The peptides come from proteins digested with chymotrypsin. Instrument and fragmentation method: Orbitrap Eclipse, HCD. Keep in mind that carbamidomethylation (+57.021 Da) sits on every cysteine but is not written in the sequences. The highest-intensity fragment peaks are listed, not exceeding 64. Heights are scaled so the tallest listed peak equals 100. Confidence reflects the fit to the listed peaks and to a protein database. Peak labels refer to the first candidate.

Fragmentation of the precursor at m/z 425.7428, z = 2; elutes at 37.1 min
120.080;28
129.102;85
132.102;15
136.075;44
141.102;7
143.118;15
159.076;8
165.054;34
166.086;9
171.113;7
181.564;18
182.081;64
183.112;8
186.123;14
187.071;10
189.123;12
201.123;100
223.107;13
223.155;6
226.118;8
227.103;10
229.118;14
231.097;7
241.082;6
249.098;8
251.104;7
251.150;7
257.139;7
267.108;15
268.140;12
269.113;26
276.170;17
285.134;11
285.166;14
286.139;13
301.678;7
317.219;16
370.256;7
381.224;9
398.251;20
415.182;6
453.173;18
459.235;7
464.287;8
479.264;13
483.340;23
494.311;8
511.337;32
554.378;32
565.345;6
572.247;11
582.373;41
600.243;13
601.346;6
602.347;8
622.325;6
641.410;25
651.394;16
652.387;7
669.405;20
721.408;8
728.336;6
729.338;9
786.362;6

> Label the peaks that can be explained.
182.081: y1 +Y
269.113: y2 +S
285.166: b2 +QR
398.251: b3 +L
511.337: b4 +I
582.373: b5 +A
669.405: b6 +S
251.104: y2-H2O
268.140: b2-NH3
381.224: b3-NH3
494.311: b4-NH3
565.345: b5-NH3
651.394: b6-H2O
370.256: a3
483.340: a4
554.378: a5
641.410: a6
136.075: immonium Y

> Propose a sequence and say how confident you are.
QRLIASY, probability 98%

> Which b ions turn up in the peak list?
b2, b3, b4, b5 and b6.

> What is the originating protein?
Leucine-rich PPR motif-containing protein, mitochondrial (LRPPRC, P42704), residues 201 to 207.

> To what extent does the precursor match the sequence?
The theoretical m/z is 425.7427, which gives an error of +0.2 ppm.

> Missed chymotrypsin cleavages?
1 altogether: after L3.